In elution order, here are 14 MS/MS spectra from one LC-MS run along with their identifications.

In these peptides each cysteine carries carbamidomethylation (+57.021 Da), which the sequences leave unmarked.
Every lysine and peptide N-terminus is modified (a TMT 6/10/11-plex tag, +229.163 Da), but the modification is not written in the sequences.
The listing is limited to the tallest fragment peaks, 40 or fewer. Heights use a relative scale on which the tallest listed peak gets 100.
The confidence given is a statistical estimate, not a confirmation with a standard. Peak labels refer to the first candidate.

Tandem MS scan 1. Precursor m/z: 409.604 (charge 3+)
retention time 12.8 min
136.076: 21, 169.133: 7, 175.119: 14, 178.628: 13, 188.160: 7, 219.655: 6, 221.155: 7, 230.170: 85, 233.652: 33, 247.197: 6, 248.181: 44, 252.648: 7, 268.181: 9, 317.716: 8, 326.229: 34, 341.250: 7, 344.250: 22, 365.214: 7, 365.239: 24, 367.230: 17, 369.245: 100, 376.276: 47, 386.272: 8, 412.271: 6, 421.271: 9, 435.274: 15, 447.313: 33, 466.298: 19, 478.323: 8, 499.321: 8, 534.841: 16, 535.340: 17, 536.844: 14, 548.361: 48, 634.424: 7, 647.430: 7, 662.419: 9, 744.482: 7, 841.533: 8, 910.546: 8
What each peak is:
230.170: intact tag
233.652: b2-NH3++
376.276: y1
386.272: b1
421.271: y6++
447.313: y2
466.298: b2-NH3
548.361: y3
647.430: y4
662.419: b4-NH3
744.482: y5
841.533: y6
Proposed sequence: RPPVTAK (prob. 0.99)
Monoisotopic mass: 1225.7912 Da; Explained intensity: 41%; Bond coverage: 6 of 6

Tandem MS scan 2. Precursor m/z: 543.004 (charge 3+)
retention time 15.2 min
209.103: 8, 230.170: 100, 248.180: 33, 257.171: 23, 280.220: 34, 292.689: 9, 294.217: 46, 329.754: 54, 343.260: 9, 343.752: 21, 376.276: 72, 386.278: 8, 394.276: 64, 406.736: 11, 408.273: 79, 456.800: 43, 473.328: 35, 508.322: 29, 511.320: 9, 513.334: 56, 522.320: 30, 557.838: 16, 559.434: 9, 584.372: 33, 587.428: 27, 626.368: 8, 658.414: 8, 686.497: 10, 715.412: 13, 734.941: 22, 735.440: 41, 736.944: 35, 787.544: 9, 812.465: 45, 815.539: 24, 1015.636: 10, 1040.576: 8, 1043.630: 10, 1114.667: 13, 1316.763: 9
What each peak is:
209.103: AH internal
230.170: intact tag
257.171: y2++
292.689: y3++
294.217: b1++
343.752: b2++
376.276: y1
406.736: y5++
408.273: b3++
456.800: b4++
513.334: y2
522.320: b5++
557.838: b6++
559.434: a1
584.372: y3
587.428: b1
626.368: b7++
686.497: b2
715.412: y4
787.544: a3
812.465: y5
815.539: b3
1015.636: a5
1040.576: y7
1043.630: b5
1114.667: b6
Proposed sequence: KVEPMAHK (prob. 0.99)
Monoisotopic mass: 1625.9896 Da; Explained intensity: 65%; Bond coverage: 7 of 7

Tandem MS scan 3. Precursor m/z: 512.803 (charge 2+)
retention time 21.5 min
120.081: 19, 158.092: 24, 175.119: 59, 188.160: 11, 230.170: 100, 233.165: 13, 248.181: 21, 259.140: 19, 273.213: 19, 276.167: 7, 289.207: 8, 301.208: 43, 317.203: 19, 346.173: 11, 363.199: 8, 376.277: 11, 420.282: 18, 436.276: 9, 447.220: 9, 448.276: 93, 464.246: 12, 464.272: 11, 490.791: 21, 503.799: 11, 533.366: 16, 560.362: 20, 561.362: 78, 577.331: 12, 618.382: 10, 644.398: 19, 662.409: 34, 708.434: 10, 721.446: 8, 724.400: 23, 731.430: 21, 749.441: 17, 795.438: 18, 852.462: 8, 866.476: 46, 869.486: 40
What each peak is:
120.081: immonium F
158.092: y1-NH3
175.119: y1
230.170: intact tag
259.140: y2-NH3
273.213: a1
276.167: y2
301.208: b1
346.173: y3-NH3
363.199: y3
420.282: a2
447.220: y4-NH3
448.276: b2
464.246: y4
503.799: precursor-H2O++
533.366: a3
561.362: b3
577.331: y5
644.398: b4-H2O
662.409: b4
721.446: a5
724.400: y6
731.430: b5-H2O
749.441: b5
Proposed sequence: AFITSTR (prob. 0.99)
Monoisotopic mass: 1023.5916 Da; Explained intensity: 71%; Bond coverage: 6 of 6

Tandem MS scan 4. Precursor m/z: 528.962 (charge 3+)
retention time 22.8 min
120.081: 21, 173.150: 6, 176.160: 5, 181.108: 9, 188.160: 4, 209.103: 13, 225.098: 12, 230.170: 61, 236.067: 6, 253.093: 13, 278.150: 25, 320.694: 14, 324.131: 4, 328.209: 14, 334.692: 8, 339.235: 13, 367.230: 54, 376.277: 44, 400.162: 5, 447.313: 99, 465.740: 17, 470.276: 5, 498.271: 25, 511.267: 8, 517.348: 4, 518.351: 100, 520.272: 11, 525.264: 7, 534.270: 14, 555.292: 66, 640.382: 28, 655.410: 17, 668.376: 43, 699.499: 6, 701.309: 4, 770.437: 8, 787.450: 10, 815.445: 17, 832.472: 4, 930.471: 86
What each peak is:
120.081: immonium F
181.108: HA-CO internal
209.103: HA internal
225.098: DH-CO internal
230.170: intact tag
253.093: DH internal
278.150: b3++
324.131: DHA internal
328.209: y4++
334.692: b4++
339.235: a1
367.230: b1
376.277: y1
400.162: FDH internal
447.313: y2
465.740: b6++
470.276: a2
498.271: b2
518.351: y3
525.264: b7-H2O++
534.270: b7++
555.292: b3
640.382: a4
655.410: y4
668.376: b4
770.437: y5
787.450: a5
815.445: b5
930.471: b6
Proposed sequence: HMGLFDHAAK (prob. 0.99)
Monoisotopic mass: 1583.8648 Da; Explained intensity: 92%; Bond coverage: 9 of 9

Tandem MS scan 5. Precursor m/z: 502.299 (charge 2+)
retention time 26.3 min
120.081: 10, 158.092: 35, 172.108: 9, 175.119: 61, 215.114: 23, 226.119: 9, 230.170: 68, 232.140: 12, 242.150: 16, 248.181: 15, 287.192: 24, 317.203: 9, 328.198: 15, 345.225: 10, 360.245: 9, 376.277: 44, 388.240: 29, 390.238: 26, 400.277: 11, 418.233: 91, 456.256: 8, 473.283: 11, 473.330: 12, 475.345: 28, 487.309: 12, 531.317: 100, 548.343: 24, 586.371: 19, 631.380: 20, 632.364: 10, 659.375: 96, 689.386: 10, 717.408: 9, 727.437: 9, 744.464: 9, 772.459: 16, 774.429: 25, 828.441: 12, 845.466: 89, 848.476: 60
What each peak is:
158.092: y1-NH3
175.119: y1
215.114: y2-NH3
230.170: intact tag
232.140: y2
242.150: IQ internal
287.192: b1
328.198: y3-NH3
345.225: y3
390.238: a2
418.233: b2
456.256: y4-NH3
473.283: y4
531.317: b3
586.371: y5
631.380: a4
659.375: b4
717.408: y6
744.464: a5
772.459: b5
Proposed sequence: GMIQLGR (prob. 0.99)
Monoisotopic mass: 1002.5847 Da; Explained intensity: 61%; Bond coverage: 6 of 6

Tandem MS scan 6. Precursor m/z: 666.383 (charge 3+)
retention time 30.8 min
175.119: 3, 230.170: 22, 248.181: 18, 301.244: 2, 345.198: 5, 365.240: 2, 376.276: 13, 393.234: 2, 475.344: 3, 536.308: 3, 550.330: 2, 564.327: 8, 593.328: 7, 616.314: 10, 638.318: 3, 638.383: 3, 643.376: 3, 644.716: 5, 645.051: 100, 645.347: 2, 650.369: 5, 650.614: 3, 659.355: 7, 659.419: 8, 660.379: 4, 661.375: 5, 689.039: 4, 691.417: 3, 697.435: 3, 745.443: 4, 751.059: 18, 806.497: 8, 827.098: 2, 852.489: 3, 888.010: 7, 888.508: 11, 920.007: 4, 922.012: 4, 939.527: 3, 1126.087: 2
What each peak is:
230.170: intact tag
345.198: b1
376.276: y1
475.344: y2
616.314: b4
645.051: precursor-CH4SO+++
659.419: y8-CH4SO++
660.379: precursor-H2O+++
691.417: y8++
806.497: y5
Proposed sequence: DVGDAM[+15.9949]KPFSVK (prob. 0.90)
Monoisotopic mass: 1996.1272 Da; Explained intensity: 54%; Bond coverage: 5 of 11

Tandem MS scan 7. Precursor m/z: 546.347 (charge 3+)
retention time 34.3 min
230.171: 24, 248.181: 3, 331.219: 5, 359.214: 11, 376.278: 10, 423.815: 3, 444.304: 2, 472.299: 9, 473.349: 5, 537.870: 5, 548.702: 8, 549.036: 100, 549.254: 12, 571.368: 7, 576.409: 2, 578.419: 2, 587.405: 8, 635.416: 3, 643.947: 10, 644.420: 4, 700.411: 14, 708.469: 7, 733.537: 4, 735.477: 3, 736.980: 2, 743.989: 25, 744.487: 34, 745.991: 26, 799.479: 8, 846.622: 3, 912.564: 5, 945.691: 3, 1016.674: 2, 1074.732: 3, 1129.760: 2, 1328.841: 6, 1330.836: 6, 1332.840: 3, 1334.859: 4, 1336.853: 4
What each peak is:
230.171: intact tag
376.278: y1
423.815: y3++
473.349: y4++
537.870: y5++
733.537: y2
846.622: y3
945.691: y4
1074.732: y5
1332.840: y7-H2O
Proposed sequence: GFEEVIKK (prob. 0.90)
Monoisotopic mass: 1636.0168 Da; Explained intensity: 16%; Bond coverage: 5 of 7

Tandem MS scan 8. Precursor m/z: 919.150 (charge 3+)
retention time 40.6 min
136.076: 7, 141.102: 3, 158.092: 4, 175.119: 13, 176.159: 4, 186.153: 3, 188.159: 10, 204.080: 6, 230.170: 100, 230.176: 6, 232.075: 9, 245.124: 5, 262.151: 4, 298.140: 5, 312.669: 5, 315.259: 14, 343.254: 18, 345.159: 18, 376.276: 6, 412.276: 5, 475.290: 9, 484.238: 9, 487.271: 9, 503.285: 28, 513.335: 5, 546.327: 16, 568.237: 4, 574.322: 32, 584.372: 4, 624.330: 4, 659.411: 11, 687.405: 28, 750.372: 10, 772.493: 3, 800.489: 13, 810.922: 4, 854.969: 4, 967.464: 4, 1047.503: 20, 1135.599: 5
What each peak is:
136.076: immonium Y
158.092: y1-NH3
175.119: y1
204.080: CA-CO internal
230.170: intact tag
232.075: CA internal
245.124: y2-NH3
262.151: y2
298.140: PAE internal
315.259: a1
343.254: b1
345.159: CAL internal
475.290: a2
503.285: b2
546.327: a3
574.322: b3
659.411: a4
687.405: b4
750.372: y8
772.493: a5
800.489: b5
810.922: y14++
854.969: b11++
1047.503: y11
1135.599: b8
Proposed sequence: LCALLYGDSEKPAESGGSVTSR (prob. 0.90)
Monoisotopic mass: 2754.4264 Da; Explained intensity: 83%; Bond coverage: 10 of 21

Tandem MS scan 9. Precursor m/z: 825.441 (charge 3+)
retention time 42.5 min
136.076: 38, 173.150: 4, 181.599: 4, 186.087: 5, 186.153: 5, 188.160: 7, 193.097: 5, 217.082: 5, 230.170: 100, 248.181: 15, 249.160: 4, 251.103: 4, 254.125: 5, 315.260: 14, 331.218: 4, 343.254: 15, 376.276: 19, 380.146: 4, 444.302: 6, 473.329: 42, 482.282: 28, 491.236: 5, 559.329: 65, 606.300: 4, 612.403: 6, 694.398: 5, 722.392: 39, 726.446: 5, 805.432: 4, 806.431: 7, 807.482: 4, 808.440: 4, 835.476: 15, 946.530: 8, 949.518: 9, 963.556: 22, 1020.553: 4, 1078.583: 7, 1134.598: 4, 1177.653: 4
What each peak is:
136.076: immonium Y
186.087: NA internal
217.082: TD internal
230.170: intact tag
315.260: a1
343.254: b1
376.276: y1
380.146: TDY internal
444.302: b2
473.329: y2
482.282: y6++
491.236: GYNR internal
559.329: b3
612.403: y3-NH3
694.398: a4
722.392: b4
726.446: y4-NH3
807.482: a5
835.476: b5
946.530: y6-NH3
949.518: b6
963.556: y6
1020.553: b7
1078.583: y7
1134.598: b8
1177.653: y8
Proposed sequence: LTDYINANYVDGYNRPK (prob. 0.99)
Monoisotopic mass: 2473.3007 Da; Explained intensity: 86%; Bond coverage: 13 of 16

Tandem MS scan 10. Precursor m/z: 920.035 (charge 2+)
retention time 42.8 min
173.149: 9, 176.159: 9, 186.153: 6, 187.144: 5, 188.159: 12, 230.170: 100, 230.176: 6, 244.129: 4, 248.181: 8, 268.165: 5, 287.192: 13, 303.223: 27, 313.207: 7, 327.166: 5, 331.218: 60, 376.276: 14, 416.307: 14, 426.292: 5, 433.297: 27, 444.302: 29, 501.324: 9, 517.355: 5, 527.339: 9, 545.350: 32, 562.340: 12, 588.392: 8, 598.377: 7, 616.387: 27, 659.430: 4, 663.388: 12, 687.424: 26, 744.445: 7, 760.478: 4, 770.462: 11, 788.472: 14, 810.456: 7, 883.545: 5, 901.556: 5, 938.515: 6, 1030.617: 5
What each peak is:
230.170: intact tag
244.129: TAA internal
303.223: a1
331.218: b1
376.276: y1
416.307: a2
426.292: b2-H2O
433.297: y2
444.302: b2
517.355: a3
527.339: b3-H2O
545.350: b3
562.340: y3
588.392: a4
598.377: b4-H2O
616.387: b4
659.430: a5
663.388: y4
687.424: b5
760.478: a6
770.462: b6-H2O
788.472: b6
810.456: y5
883.545: b7-H2O
901.556: b7
938.515: y6
Proposed sequence: TITAATLQFTEGK (prob. 0.99)
Monoisotopic mass: 1838.0555 Da; Explained intensity: 82%; Bond coverage: 12 of 12

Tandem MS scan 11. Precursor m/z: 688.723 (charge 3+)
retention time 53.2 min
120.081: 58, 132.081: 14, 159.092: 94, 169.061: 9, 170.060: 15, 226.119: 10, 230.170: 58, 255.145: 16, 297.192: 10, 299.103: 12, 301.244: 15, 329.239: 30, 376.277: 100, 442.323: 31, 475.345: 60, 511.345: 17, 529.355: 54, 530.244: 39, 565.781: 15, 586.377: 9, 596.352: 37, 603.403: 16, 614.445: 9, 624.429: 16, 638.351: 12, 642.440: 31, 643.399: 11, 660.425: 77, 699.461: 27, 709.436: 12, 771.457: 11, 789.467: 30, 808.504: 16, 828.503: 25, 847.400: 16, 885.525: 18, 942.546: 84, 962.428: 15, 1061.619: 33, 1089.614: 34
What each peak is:
120.081: immonium F
159.092: immonium W
230.170: intact tag
301.244: a1
329.239: b1
376.277: y1
442.323: b2
475.345: y2
511.345: b3-H2O
529.355: b3
586.377: y3-NH3
603.403: y3
614.445: a4
624.429: b4-H2O
642.440: b4
643.399: y4-NH3
660.425: y4
699.461: b5
771.457: y5-H2O
789.467: y5
828.503: b6
885.525: b7
942.546: b8
1061.619: a9
1089.614: b9
Proposed sequence: VLSIGEGGFWEGQVK (prob. 0.99)
Monoisotopic mass: 2063.1457 Da; Explained intensity: 79%; Bond coverage: 14 of 14

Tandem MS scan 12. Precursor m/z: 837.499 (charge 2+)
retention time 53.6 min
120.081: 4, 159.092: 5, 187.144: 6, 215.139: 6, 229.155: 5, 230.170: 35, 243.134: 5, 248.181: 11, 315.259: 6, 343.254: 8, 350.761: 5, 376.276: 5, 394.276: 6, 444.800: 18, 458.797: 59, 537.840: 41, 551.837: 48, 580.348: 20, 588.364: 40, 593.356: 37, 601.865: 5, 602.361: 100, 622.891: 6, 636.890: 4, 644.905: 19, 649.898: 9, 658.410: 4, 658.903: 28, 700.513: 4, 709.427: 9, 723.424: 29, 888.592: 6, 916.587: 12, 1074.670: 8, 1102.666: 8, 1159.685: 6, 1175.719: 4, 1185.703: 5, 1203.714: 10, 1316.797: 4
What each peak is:
159.092: immonium W
187.144: TL-CO internal
215.139: TL internal
229.155: y2
230.170: intact tag
243.134: LE internal
315.259: a1
343.254: b1
551.837: b5++
593.356: b6-H2O++
602.361: b6++
649.898: b7-H2O++
658.903: b7++
700.513: b2
723.424: b8++
888.592: a4
916.587: b4
1074.670: a5
1102.666: b5
1175.719: a6
1185.703: b6-H2O
1203.714: b6
1316.797: b7
Proposed sequence: IKSEWTLELP (prob. 0.99)
Monoisotopic mass: 1672.9806 Da; Explained intensity: 60%; Bond coverage: 7 of 9

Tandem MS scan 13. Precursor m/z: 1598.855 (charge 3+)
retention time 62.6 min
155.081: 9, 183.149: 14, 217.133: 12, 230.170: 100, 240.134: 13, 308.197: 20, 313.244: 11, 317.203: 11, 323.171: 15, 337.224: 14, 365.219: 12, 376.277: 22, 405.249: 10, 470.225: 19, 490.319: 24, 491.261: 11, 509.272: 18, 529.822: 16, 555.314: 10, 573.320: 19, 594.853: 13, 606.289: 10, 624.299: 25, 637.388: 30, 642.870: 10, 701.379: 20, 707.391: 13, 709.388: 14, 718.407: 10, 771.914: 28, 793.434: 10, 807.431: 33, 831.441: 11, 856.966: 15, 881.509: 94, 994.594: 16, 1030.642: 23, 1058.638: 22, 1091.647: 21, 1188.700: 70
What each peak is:
155.081: PG internal
230.170: intact tag
240.134: PAA internal
308.197: PPL internal
317.203: b1
365.219: IPGP internal
376.277: y1
405.249: PPLP internal
470.225: PAATE internal
490.319: y2
509.272: PGPLGS internal
529.822: b5++
555.314: b3-H2O
573.320: b3
594.853: y8++
637.388: y3
642.870: b7++
701.379: b4
707.391: b8++
771.914: b9++
807.431: b10++
856.966: b11++
881.509: y5
994.594: y6
1030.642: a5
1058.638: b5
1091.647: y7
1188.700: y8
Proposed sequence: SQQQKPEEEAVSSSQSPAATEIPGPLGSDLVPPLPFFNK (prob. 0.90)
Monoisotopic mass: 4793.5372 Da; Explained intensity: 82%; Bond coverage: 16 of 38

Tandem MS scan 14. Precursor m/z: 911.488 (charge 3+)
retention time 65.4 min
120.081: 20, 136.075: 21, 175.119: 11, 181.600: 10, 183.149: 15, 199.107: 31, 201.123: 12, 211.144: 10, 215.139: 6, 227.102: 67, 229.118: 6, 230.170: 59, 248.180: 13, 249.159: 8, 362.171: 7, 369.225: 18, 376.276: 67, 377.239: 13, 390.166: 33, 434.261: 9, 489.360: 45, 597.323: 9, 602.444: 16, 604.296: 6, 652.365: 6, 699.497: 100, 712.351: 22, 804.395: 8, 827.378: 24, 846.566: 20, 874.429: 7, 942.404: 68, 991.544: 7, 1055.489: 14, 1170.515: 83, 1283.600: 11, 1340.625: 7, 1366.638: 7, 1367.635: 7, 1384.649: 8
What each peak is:
120.081: immonium F
136.075: immonium Y
183.149: PL-CO internal
199.107: TP internal
201.123: DL-CO internal
211.144: PL internal
215.139: LT internal
227.102: PE internal
229.118: DL internal
230.170: intact tag
376.276: y1
377.239: b1
390.166: PEY internal
434.261: b2
489.360: y2
597.323: b3
602.444: y3
699.497: y4
712.351: b4
827.378: b5
846.566: y5
942.404: b6
1055.489: b7
1170.515: b8
1283.600: b9
1366.638: b10-H2O
1367.635: b10-H2O isotope
1384.649: b10
Proposed sequence: FGYDDDLDLTPEYLFPLLK (prob. 0.99)
Monoisotopic mass: 2731.4402 Da; Explained intensity: 88%; Bond coverage: 15 of 18

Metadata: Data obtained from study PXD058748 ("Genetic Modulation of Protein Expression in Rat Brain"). This one is from Rattus norvegicus. Conditions of this sample: material: whole brain. Cleaved with trypsin. Note that the data were acquired on Orbitrap Fusion with HCD fragmentation.